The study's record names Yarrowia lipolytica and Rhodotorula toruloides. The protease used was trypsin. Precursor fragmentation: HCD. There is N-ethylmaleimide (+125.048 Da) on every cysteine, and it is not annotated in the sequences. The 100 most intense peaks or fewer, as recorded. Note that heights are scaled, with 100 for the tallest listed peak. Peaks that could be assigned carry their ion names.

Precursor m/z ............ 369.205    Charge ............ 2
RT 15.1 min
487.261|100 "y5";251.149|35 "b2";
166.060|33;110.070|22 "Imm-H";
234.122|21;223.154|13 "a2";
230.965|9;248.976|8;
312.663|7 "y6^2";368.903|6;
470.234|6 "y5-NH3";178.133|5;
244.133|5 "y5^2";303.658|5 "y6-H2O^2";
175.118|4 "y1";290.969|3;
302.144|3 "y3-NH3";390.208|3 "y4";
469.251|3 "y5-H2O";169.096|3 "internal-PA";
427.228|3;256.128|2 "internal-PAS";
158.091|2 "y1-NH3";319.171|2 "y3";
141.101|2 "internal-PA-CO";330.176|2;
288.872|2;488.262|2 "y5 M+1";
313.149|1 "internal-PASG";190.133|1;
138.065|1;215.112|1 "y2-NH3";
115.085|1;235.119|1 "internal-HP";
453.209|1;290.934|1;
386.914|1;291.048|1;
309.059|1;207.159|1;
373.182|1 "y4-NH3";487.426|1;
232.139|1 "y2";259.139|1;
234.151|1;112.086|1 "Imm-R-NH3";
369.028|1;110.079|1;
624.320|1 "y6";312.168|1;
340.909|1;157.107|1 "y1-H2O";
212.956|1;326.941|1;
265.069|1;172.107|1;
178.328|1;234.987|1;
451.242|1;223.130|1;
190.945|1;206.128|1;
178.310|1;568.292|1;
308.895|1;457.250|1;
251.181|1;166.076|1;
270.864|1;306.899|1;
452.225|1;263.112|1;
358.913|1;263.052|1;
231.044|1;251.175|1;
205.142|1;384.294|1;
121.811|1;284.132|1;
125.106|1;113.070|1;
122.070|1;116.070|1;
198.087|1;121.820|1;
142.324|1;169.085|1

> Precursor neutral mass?
Multiplying (m/z − 1.00728) by 2 gives a neutral mass of 736.395 Da.

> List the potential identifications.
IHPASGR
Certainty: near certain, 99%
Competing matches: none close

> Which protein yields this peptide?
Adenylate kinase (FGENESH: predicted gene_7.363, A0A0K3CHK1, Rhodotorula toruloides), residues 802 to 808 (not unique: other genes encoding it, 1).

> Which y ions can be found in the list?
y1, y2, y3, y4, y5 and y6.